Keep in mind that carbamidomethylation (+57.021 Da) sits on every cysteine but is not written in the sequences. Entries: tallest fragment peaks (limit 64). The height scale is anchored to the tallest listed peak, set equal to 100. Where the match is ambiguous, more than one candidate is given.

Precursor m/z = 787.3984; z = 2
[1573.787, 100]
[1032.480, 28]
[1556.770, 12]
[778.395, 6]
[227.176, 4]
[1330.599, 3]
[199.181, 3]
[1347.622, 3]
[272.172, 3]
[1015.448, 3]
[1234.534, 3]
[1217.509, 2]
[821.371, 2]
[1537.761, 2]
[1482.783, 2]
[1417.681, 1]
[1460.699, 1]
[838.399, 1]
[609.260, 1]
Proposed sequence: LLLSDGHSCYRPR (0.99)
Molecular formula: C67H108N22O20S
Theoretical neutral mass: 1572.7831 Da
Precursor error: -0.5 ppm
Share of listed intensity explained: 91%
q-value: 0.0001
Taxon: Verticillium dahliae
Peak labels:
[1573.787, 100] (parent+)
[1032.480, 28] (y8+)
[1556.770, 12] (unknown)
[778.395, 6] (parent-H2O++)
[227.176, 4] (b2+)
[1330.599, 3] (y11-NH3+)
[199.181, 3] (a2+)
[1347.622, 3] (y11+)
[272.172, 3] (y2+)
[1015.448, 3] (y8-NH3+)
[1234.534, 3] (y10+)
[1217.509, 2] (y10-NH3+)
[821.371, 2] (y6-NH3+)
[1537.761, 2] (unknown)
[1482.783, 2] (unknown)
[1417.681, 1] (unknown)
[1460.699, 1] (y12+)
[838.399, 1] (y6+)
[609.260, 1] (y10-NH3++)

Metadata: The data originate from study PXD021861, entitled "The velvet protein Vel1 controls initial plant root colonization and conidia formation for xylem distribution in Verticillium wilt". Source organism: Verticillium dahliae JR2. Conditions of this sample: strain: JR2; material: mycelium; medium: potato dextrose medium; time: 72 h growth; extract: GFP-Trap affinity pull-down. Digestion enzyme: trypsin. The peptides were measured on Q Exactive HF. Charge deconvolution was applied to those fragments whose charge was readable.